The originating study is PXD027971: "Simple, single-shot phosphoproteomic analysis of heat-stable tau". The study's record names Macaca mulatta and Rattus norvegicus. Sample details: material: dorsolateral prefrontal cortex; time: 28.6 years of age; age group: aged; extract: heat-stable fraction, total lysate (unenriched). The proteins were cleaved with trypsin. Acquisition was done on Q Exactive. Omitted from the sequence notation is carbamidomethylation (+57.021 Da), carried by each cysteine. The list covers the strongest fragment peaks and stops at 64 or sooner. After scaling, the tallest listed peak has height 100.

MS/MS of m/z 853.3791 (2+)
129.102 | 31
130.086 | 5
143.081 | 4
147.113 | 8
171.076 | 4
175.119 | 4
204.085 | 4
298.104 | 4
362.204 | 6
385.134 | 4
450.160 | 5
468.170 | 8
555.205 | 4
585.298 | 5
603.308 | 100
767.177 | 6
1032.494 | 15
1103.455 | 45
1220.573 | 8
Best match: (-17.03)-QADSTSTGKEDPGSSQK, 90%
Elemental formula: C67H108N20O32
Backbone bonds with an ion: 7 of 16
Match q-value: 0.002
From protein: G protein-regulated inducer of neurite outgrowth 1 (GPRIN1, H9FPJ5)
Organism: Macaca mulatta
Observed mass: 1704.744 Da
Residues whose order the peaks leave open: Q1-D3, S6-T7, G8-D11, P12-S14, S15-Q16
Peak assignments: 129.102 is y1-H2O | 130.086 is y1-NH3 | 147.113 is y1 | 298.104 is b3 | 362.204 is y3 | 385.134 is b4 | 468.170 is b5-H2O | 555.205 is b6-H2O | 585.298 is y6-H2O | 603.308 is y6 | 1032.494 is y10 | 1103.455 is b11 | 1220.573 is y12